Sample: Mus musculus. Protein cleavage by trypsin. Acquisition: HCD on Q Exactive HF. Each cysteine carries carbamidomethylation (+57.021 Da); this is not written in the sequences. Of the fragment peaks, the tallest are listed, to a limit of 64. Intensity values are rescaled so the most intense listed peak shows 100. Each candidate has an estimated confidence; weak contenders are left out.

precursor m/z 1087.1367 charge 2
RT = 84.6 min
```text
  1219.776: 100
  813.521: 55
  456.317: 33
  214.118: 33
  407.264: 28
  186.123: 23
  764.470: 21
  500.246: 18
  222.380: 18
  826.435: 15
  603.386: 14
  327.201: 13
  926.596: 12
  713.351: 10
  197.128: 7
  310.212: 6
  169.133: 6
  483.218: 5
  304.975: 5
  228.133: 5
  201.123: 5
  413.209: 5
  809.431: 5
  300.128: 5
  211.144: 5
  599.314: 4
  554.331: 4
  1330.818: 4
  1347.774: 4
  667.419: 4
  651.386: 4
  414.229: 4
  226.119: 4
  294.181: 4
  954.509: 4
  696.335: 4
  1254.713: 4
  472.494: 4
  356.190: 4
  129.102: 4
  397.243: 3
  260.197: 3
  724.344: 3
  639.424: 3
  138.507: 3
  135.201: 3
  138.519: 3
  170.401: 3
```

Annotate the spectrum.
129.102 -> y1-H2O | 169.133 -> int PV-CO | 186.123 -> a2 | 197.128 -> int PV | 201.123 -> int LS | 211.144 -> int IP | 214.118 -> b2 | 226.119 -> int QP | 228.133 -> int NL | 260.197 -> y2 | 294.181 -> int PPV | 300.128 -> int GQN | 310.212 -> int PVI | 327.201 -> b3 | 356.190 -> int QNL | 407.264 -> int PPVI | 414.229 -> b4 | 456.317 -> y4 | 554.331 -> int PLFPV | 599.314 -> b6 | 603.386 -> y5 | 667.419 -> int PVIPLF | 696.335 -> b7-NH3 | 713.351 -> b7 | 813.521 -> y7 | 826.435 -> b8 | 926.596 -> y8 | 954.509 -> b9 | 1219.776 -> y11 | 1330.818 -> y12-NH3

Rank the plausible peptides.
NVLSGQNLQPPVIPLFPVIK
Confidence in the match: secure, 99%

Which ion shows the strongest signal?
It is y11 at m/z 1219.776: the last 11 residues (PPVIPLFPVIK), charge 1+.